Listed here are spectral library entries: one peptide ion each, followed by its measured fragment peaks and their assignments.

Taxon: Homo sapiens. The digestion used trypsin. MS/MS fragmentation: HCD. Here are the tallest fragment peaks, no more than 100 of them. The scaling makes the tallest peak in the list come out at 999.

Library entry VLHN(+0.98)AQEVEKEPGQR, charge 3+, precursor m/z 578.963
- [129.1022, 304]
- [130.0975, 48]
- [136.0759, 19]
- [147.1127, 43]
- [166.0610, 26]
- [175.1187, 149] [y_1]
- [185.1646, 247] [a_2]
- [195.1134, 21]
- [200.1029, 23] [internal AQ]
- [213.1596, 50] [b_2]
- [229.1298, 26] [y_4 2+]
- [240.1340, 108] [internal EK-H2O]
- [251.1497, 82] [internal LH]
- [253.0927, 163] [internal HN(+0.98)]
- [258.1437, 19] [internal EK]
- [306.1187, 19]
- [332.2053, 62] [b_3-H2O]
- [349.1849, 38] [y_6-NH3 2+]
- [350.2178, 106] [b_3]
- [357.6961, 78] [y_6 2+]
- [360.2018, 33] [y_3]
- [366.1772, 45] [internal LHN(+0.98)]
- [373.2067, 72]
- [422.2165, 22] [y_7 2+]
- [440.2270, 59] [y_4-NH3]
- [444.1708, 56] [internal N(+0.98)AQE]
- [444.2293, 28]
- [452.1897, 62] [internal HN(+0.98)AQ]
- [457.2511, 999] [y_4]
- [471.7551, 25] [y_8 2+]
- [480.9636, 21]
- [502.2412, 23] [b_9-H2O 2+]
- [502.5792, 60]
- [502.9059, 41]
- [507.9429, 21]
- [508.2449, 722] [y_13 3+]
- [513.6245, 121]
- [513.9547, 139]
- [515.2513, 20]
- [519.6265, 47]
- [519.9607, 82]
- [521.7253, 25]
- [524.7371, 25]
- [532.2759, 19]
- [533.7427, 81]
- [534.2510, 52]
- [536.2823, 22] [b_5]
- [540.6069, 66]
- [545.9404, 158] [y_14 3+]
- [546.2805, 410]
- [547.2320, 81]
- [547.7501, 23]
- [548.2842, 84]
- [552.2844, 19]
- [560.3019, 22]
- [568.2841, 67] [y_5-H2O]
- [569.2635, 19] [y_5-NH3]
- [572.2933, 21]
- [573.2852, 52] [precursor-NH3 3+]
- [575.3229, 20]
- [580.6107, 67]
- [580.7020, 127]
- [580.9041, 93]
- [581.2289, 103]
- [582.2453, 19]
- [586.2944, 263] [y_5]
- [590.8056, 43]
- [591.7918, 22] [y_10-NH3 2+]
- [595.3933, 56]
- [600.3044, 18] [y_10 2+]
- [635.8224, 118] [y_11 2+]
- [640.3197, 18]
- [664.3412, 59] [b_6]
- [669.3636, 21]
- [680.2996, 91]
- [683.8578, 23]
- [684.8279, 20] [y_12-NH3 2+]
- [685.3384, 20]
- [693.3344, 321] [y_12 2+]
- [697.3766, 24]
- [710.9899, 26]
- [714.1167, 45]
- [714.3848, 268] [y_6]
- [720.3530, 21]
- [752.8595, 19] [y_13-H2O 2+]
- [753.3592, 46] [y_13-NH3 2+]
- [761.8638, 364] [y_13 2+]
- [787.3767, 24]
- [793.3851, 169] [b_7]
- [809.3386, 86]
- [818.9034, 18]
- [843.4333, 194] [y_7]
- [892.4493, 70] [b_8]
- [929.4210, 48]
- [942.4954, 77] [y_8]
- [943.5110, 24]
- [1021.4931, 42] [b_9]
- [1071.5370, 51] [y_9]
- [1270.6367, 20] [y_11]
- [1385.6759, 20] [y_12]
Posterior probability: 0.99

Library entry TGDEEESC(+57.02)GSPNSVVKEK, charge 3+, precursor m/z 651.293
- [102.0554, 75] [E immonium]
- [105.0661, 19]
- [110.0715, 19]
- [127.0507, 19]
- [129.0664, 23]
- [129.1026, 104] [y_1-H2O]
- [130.0863, 19] [y_1-NH3]
- [131.0817, 151] [a_2]
- [133.0432, 60] [C(cam) immonium]
- [136.0621, 60]
- [137.1163, 177]
- [147.1129, 66] [y_1]
- [155.1269, 40]
- [159.0767, 220] [b_2]
- [173.0564, 20] [internal GD]
- [181.1389, 22]
- [185.1652, 36]
- [212.1028, 84] [internal PN]
- [215.1389, 18]
- [217.0822, 52] [internal ES]
- [227.1030, 21]
- [231.0977, 18] [internal EE-CO]
- [241.0824, 45] [internal EE-H2O]
- [243.1344, 35]
- [245.0760, 81] [internal DE]
- [255.1094, 101]
- [256.0929, 42] [b_3-H2O]
- [258.1448, 50] [y_2-H2O]
- [259.0930, 50] [internal EE]
- [266.1588, 22]
- [274.1032, 171] [b_3]
- [276.1562, 68] [y_2]
- [284.1688, 74]
- [297.1923, 20]
- [305.0902, 19] [internal SC(+57.02)G]
- [331.1245, 50]
- [368.1936, 43]
- [374.1216, 24] [internal DEE]
- [385.1339, 46] [b_4-H2O]
- [397.2094, 77]
- [398.2054, 44] [internal PNSV]
- [400.1416, 35]
- [401.1823, 20]
- [402.1996, 24]
- [403.1440, 53] [b_4]
- [404.2500, 112] [y_3]
- [430.1939, 41]
- [437.6544, 38]
- [442.2532, 19] [y_8-NH3 2+]
- [450.7627, 178] [y_8 2+]
- [454.2317, 58]
- [503.1624, 19] [internal DEEE]
- [503.3170, 120] [y_4]
- [514.1782, 44] [b_5-H2O]
- [522.7838, 19] [y_10 2+]
- [532.1917, 51] [b_5]
- [551.3299, 304]
- [552.2751, 46]
- [552.7848, 60]
- [555.2884, 19]
- [556.3010, 20]
- [561.3087, 83]
- [575.2911, 52]
- [590.3414, 19]
- [602.3878, 36] [y_5]
- [602.8029, 53] [y_11 2+]
- [608.3503, 999]
- [624.6537, 20]
- [625.3328, 19]
- [631.3760, 141]
- [634.3359, 271]
- [645.9741, 20]
- [646.3194, 171] [y_12 2+]
- [664.4217, 22]
- [681.3336, 54]
- [689.4166, 73] [y_6]
- [701.8347, 58] [y_13-H2O 2+]
- [710.8363, 92] [y_13 2+]
- [747.3715, 62]
- [766.3491, 61] [y_14-H2O 2+]
- [775.3600, 121] [y_14 2+]
- [794.3802, 48]
- [803.4709, 68] [y_7]
- [818.4022, 23]
- [830.8669, 37] [y_15-H2O 2+]
- [831.3770, 54] [y_15-NH3 2+]
- [839.8914, 77] [y_15 2+]
- [840.3757, 96]
- [859.4907, 23]
- [870.4108, 57]
- [875.4314, 144]
- [888.8887, 42] [y_16-NH3 2+]
- [897.3956, 172] [y_16 2+]
- [900.5165, 279] [y_8]
- [916.8974, 18] [y_17-H2O 2+]
- [925.9060, 100] [y_17 2+]
- [926.4052, 154] [y_17 2+ 13C]
- [987.5468, 22] [y_9]
- [1044.5707, 103] [y_10]
- [1291.6288, 20] [y_12]
Posterior probability: 0.99

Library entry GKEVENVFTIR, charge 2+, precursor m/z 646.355
- [129.1026, 821]
- [129.1116, 43]
- [148.2312, 25]
- [169.0975, 48] [b_2-NH3]
- [175.1193, 168] [y_1]
- [186.1240, 581] [b_2]
- [189.0858, 29]
- [192.4227, 21]
- [195.1134, 43]
- [199.0712, 51]
- [201.1228, 37] [internal EV-CO]
- [210.6932, 27]
- [212.6808, 26]
- [217.0819, 40]
- [229.1189, 36] [internal EV]
- [233.2609, 29]
- [242.1507, 53]
- [255.0186, 51]
- [273.0301, 68]
- [276.1673, 77]
- [280.1284, 61]
- [284.0104, 72]
- [288.2038, 30] [y_2]
- [297.0302, 33]
- [297.1559, 232] [b_3-H2O]
- [312.1540, 75]
- [315.0406, 158]
- [315.1671, 434] [b_3]
- [329.1815, 56]
- [342.3156, 28]
- [363.1616, 32]
- [375.2357, 121]
- [386.2428, 74] [a_4]
- [389.2515, 65] [y_3]
- [414.2354, 126] [b_4]
- [458.2253, 37]
- [464.2194, 44]
- [471.9925, 44]
- [472.7341, 140]
- [496.9923, 246]
- [504.2790, 153]
- [536.3200, 408] [y_4]
- [543.2827, 76] [b_5]
- [568.2783, 44]
- [575.3163, 411]
- [617.8451, 125] [y_10 2+]
- [635.3928, 149] [y_5]
- [637.8453, 75] [precursor-NH3 2+]
- [706.3531, 369]
- [749.4295, 547] [y_6]
- [817.3942, 135]
- [834.4153, 381]
- [878.4725, 982] [y_7]
- [945.4507, 164]
- [962.4744, 226]
- [977.5439, 883] [y_8]
- [1075.5450, 54]
- [1088.5771, 70] [y_9-H2O]
- [1089.5779, 73] [y_9-H2O 13C]
- [1106.5856, 999] [y_9]
- [1200.6721, 42]
Posterior probability: 0.99